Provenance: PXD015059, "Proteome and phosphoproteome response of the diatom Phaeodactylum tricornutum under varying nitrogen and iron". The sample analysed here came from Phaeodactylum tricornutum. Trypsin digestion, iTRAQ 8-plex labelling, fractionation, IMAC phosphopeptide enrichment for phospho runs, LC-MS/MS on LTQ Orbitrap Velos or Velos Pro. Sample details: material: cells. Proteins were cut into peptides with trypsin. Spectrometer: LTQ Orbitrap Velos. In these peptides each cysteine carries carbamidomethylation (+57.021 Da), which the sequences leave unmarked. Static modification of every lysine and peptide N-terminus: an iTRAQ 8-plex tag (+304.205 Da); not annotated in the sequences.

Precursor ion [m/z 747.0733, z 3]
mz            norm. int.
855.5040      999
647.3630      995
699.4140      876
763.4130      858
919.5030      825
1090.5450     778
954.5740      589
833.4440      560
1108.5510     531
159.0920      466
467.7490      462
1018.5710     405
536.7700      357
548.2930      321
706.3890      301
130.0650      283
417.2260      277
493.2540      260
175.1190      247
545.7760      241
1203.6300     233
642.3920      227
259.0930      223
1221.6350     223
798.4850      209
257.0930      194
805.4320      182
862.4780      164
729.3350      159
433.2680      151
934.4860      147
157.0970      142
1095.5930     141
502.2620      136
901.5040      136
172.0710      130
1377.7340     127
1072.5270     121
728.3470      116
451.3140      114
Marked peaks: 175.1190 [y1], 706.3890 [y6], 763.4130 [y7], 862.4780 [y8], 919.5030 [y9], 1018.5710 [y10], 433.2680 [b1], 548.2930 [b2], 647.3630 [b3], 833.4440 [b4], 934.4860 [b5], 1108.5510 [b7], 1221.6350 [b8], 1377.7340 [b10], 417.2260 [y3-18], 642.3920 [y6-64], 699.4140 [y7-64], 798.4850 [y8-64], 855.5040 [y9-64], 901.5040 [y9-18], 954.5740 [y10-64], 1090.5450 [b7-18], 1203.6300 [b8-18], 157.0970 [internal VG], 159.0920 [Imm-W]
Assignment: QDVWTSSIVGVGGTILM[Oxidation]R
Confidence in the match: confident
Runners-up: none
PTMs: oxidation on M17
Error: -0.2 ppm
Observed mass: 2238.198 Da
Order not fixed by the main ion series: G13-M17